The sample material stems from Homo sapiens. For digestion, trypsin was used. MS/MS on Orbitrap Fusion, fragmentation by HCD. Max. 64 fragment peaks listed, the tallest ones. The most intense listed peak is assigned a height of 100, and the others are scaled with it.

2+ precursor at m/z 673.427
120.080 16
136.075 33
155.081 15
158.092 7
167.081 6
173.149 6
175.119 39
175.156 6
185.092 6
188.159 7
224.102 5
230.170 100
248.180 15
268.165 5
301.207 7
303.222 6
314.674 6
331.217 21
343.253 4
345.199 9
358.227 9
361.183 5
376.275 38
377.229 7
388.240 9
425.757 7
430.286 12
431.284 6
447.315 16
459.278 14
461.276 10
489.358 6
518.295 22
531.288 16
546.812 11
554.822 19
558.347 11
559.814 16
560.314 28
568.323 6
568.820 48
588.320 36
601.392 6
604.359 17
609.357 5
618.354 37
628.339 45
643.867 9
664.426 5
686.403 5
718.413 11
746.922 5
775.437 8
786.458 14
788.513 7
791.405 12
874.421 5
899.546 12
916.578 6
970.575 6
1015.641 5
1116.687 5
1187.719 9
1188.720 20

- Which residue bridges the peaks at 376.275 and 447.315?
  Taking the difference yields 71.040, in agreement with alanine (A), residue mass 71.037.

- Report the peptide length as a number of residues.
  Peptide length = 8 residues.

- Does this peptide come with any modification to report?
  Yes, the peptide has a TMT 6/10/11-plex tag on the N-terminus and a TMT 6/10/11-plex tag on K8.

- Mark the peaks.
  {"cleaved tag": 230.170, "a1": 303.222, "b1": 331.217, "y1": 376.275, "b2": 430.286, "y2": 447.315, "b3": 558.347, "prec-H2O²⁺": 664.426, "b5": 786.458, "y5": 788.513, "b6": 899.546, "y6": 916.578, "b7": 970.575, "y7": 1015.641}

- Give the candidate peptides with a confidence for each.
    (+229.16)-TVQDLLAK(+229.16): near certain

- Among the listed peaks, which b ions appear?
  b1, b2, b3, b5, b6 and b7.

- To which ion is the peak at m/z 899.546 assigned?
  Identity of m/z 899.546: b6 - the first 6 residues (TVQDLL), charge 1+.